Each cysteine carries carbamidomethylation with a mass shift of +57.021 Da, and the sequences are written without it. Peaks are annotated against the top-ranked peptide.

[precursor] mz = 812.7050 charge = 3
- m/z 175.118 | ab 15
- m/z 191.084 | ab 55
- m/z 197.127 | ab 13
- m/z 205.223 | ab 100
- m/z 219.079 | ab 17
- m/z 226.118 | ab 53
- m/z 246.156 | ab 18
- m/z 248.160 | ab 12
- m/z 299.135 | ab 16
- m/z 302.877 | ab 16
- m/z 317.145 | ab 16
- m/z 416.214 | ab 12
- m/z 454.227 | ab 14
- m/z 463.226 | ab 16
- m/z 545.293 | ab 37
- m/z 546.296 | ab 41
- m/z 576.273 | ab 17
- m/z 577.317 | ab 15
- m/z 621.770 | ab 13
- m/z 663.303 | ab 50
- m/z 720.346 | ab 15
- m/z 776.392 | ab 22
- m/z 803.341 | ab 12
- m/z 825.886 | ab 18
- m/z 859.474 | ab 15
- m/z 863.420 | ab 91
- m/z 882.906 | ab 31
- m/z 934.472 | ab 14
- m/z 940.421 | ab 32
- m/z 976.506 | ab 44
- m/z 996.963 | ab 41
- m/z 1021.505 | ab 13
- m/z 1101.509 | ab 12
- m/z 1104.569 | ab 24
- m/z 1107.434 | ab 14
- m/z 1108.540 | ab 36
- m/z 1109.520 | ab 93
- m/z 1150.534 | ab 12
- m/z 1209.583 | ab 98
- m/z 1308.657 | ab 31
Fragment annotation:
y1: 175.118
a2: 191.084
b2: 219.079
PQ internal: 226.118
y2: 246.156
PQLD internal: 454.227
y5: 576.273
y6: 663.303
y7: 776.392
y15++: 825.886
y8: 863.420
y16++: 882.906
y17++: 940.421
y9: 976.506
y18++: 996.963
y10: 1104.569
b10: 1107.434
y20++: 1109.520
Rank 1: M[Oxidation]APQLDNPDSPQQISISNSEAR with a sodium ion in place of a proton (+21.982 Da) (unlocalised), 0.90
Species: Mus musculus; Measured neutral mass: 2435.093 Da

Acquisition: Sampled organism(s): Mus musculus. Sample details: genotype: wild type; treatment: anti-MCCA antibody pull-down. Proteins were digested with trypsin. Instrument: Q Exactive; fragmentation: HCD.